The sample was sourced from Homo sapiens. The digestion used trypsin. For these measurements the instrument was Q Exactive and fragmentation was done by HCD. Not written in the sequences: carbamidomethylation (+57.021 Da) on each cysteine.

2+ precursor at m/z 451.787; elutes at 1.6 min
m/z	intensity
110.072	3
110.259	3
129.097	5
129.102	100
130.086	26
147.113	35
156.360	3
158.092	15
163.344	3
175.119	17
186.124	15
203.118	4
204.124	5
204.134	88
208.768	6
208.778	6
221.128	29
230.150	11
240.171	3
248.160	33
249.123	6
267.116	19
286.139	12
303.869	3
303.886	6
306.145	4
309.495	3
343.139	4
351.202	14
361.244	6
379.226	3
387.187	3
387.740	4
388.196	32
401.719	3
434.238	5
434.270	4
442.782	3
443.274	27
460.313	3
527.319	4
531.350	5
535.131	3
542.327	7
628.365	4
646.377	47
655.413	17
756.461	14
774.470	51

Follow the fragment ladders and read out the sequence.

Precursor m/z = 451.787, charge = 2+, neutral mass = 901.559 Da.

We read the y series from the C-terminus, starting from water plus a proton (19.018):
y1 147.113: +128.095 = K
y2 248.160: +101.047 = T
y3 361.244: +113.084 = L/I
y4 460.313: +99.069 = V
y5 531.350: +71.037 = A
y6 646.377: +115.027 = D
y7 774.470: +128.093 = K
Delta mass, final y ion to intact peptide (MH+): 128.10 = K

We read the b series from the N-terminus, starting from a proton (1.007):
b 542.327: +541.320 = residues left unassigned
b 655.413: +113.086 = L/I
b 756.461: +101.048 = T
MH+ less water exceeds the last b ion by 128.10, corresponding to K

matched_peptide = KKDAVLTK; calculated_mass = 901.560 Da. Telling L from I takes more than these masses.

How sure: 99%
Labelled peaks:
m/z 129.102: y1-H2O
m/z 130.086: y1-NH3
m/z 147.113: y1
m/z 230.150: y2-H2O
m/z 240.171: b2-NH3
m/z 248.160: y2
m/z 286.139: int DAV
m/z 361.244: y3
m/z 379.226: y7-NH3++
m/z 387.740: y7++
m/z 442.782: p-H2O++
m/z 443.274: p-NH3++
m/z 460.313: y4
m/z 531.350: y5
m/z 542.327: b5
m/z 628.365: y6-H2O
m/z 646.377: y6
m/z 655.413: b6
m/z 756.461: b7
m/z 774.470: y7